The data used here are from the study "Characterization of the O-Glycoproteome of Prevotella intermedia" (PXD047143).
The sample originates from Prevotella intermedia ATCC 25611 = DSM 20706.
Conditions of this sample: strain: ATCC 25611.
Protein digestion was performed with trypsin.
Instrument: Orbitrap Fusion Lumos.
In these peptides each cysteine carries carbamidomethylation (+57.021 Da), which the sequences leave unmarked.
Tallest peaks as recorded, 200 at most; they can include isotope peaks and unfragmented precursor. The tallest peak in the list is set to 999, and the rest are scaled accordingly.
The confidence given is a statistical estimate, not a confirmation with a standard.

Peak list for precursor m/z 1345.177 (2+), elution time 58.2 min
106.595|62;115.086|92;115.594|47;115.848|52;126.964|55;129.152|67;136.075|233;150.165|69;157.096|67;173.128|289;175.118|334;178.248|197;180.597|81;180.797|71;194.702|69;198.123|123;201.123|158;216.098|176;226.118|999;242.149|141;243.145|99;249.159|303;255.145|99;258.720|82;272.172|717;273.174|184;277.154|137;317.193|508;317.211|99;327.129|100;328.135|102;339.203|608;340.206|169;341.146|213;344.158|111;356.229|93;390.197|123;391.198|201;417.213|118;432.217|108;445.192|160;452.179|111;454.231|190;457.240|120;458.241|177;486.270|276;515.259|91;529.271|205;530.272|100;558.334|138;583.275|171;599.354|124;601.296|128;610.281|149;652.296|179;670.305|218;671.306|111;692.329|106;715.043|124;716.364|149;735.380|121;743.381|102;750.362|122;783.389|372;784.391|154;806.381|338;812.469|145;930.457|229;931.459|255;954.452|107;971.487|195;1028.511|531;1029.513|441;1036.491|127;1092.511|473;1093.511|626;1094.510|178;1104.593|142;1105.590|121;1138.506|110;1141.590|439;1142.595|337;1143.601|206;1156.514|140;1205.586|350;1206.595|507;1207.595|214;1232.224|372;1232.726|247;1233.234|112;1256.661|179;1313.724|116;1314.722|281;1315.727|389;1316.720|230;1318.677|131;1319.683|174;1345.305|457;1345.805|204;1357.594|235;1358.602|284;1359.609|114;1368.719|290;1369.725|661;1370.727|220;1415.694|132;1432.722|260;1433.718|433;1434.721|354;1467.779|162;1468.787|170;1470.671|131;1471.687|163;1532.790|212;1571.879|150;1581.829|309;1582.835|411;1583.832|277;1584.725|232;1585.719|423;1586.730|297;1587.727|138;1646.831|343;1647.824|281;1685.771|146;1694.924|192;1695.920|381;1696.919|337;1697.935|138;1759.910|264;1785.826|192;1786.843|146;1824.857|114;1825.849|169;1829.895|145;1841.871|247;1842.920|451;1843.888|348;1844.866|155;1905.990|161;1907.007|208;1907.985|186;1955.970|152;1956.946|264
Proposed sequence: SIEDPQLFLNVN(deam)ILGTQNLM(ox)DAAR
Reliability: 70%
Other candidates: SIEDPQLFLNVNILGTQ(deam)NLM(ox)DAAR 20%
The doubt is over which residue is modified.
Peak assignments (first sequence):
mz,ion
173.128,a2
175.118,y1
201.123,b2
317.193,y3
339.203,internal PQL
340.206,internal PQL 13C
341.146,internal DPQ
344.158,internal TQN
432.217,y4
445.192,b4
454.231,internal DPQL
457.240,internal TQNL
486.270,internal PQLF
515.259,y5-CH4SO
599.354,internal PQLFL
652.296,b6-H2O
670.305,b6
671.306,b6 13C
692.329,y6
783.389,b7
784.391,b7 13C
806.381,y7
930.457,b8
931.459,b8 13C
971.487,y9-CH4SO
1028.511,y10-CH4SO
1029.513,y10-CH4SO 13C
1092.511,y10
1093.511,y10 13C
1094.510,y10 13C2
1141.590,y11-CH4SO
1142.595,y11-CH4SO 13C
1143.601,y11-CH4SO 13C2
1205.586,y11
1206.595,y11 13C
1207.595,y11 13C2
1256.661,b11
1318.677,y12
1319.683,y12 13C
1415.694,y13-H2O
1433.718,y13
1434.721,y13 13C
1532.790,y14
1646.831,y15
1647.824,y15 13C
1759.910,y16
1907.007,y17